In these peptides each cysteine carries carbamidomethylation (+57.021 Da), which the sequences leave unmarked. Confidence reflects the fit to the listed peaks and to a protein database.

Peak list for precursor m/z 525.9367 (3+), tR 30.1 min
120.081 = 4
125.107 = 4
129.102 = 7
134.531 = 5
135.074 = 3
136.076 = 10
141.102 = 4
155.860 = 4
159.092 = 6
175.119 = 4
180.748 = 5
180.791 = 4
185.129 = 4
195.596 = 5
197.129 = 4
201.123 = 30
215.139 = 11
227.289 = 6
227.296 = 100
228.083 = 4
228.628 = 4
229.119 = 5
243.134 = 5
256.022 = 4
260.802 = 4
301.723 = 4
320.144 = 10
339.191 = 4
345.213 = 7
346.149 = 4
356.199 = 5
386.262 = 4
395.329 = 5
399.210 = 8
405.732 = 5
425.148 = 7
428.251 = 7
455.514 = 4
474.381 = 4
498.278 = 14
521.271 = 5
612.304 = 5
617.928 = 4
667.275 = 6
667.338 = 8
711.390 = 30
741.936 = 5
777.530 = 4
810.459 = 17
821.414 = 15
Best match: LEM(ox)NYVVGGVVSHR
P(correct): 0.99
Mods: oxidation on M3
Elemental formula: C68H110N20O21S
Intensity explained: 30%
Bonds covered: 7 of 13
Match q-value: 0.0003
From protein: Fibulin-1 (FBLN1, P23142)
Protein positions: 676-689
Protein's organism: Homo sapiens
Residues whose order the peaks leave open: L1-E2, M3-Y5, G8-V10, S12-H13
Annotated peaks:
ion	m/z
y7	711.390
y8	810.459
y4	498.278
a2	215.139
imm. Y	136.076
y3	399.210
y12 2+	667.338
M(ox)NY internal	425.148
b5	667.275
y8 2+	405.732
y7 2+	356.199
b2	243.134
y1	175.119

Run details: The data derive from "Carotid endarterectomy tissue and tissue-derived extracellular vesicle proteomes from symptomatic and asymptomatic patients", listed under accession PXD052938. Sample: Homo sapiens. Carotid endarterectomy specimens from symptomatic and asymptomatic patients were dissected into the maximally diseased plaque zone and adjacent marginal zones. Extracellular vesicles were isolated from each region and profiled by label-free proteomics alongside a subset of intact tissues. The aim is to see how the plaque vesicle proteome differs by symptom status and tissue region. Digestion was done with trypsin. Precursors were fragmented using HCD; instrument: Orbitrap Exploris 480.